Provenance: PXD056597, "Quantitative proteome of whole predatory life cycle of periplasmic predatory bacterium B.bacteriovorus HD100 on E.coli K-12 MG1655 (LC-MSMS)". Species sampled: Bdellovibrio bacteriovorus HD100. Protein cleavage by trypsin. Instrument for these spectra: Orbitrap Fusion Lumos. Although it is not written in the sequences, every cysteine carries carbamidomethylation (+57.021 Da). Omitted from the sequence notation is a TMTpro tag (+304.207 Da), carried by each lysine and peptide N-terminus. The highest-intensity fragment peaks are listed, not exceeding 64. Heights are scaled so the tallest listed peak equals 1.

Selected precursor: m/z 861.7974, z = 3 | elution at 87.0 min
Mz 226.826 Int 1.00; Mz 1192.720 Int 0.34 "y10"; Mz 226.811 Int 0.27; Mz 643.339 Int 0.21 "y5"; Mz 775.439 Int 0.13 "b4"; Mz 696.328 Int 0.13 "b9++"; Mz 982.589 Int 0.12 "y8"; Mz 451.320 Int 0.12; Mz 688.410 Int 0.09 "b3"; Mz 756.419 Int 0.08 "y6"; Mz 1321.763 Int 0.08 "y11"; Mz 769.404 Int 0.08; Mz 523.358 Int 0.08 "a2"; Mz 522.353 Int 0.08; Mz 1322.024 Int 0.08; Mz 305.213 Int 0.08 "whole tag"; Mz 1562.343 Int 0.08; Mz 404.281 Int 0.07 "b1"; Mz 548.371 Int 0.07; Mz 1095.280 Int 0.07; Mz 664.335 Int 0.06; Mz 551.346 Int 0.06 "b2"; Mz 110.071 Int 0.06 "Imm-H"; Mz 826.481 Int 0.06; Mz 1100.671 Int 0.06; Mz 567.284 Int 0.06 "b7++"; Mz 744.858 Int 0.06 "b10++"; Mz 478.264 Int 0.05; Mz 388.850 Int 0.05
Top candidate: VFHSPM(+15.99)NEEPLLLIPEELR (high, 99%)
Monoisotopic mass: 2582.3739 Da
Cleavages seen: 11 of 18
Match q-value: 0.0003
Species: Bdellovibrio bacteriovorus
Order taken from the database: P5-N7, P15-R19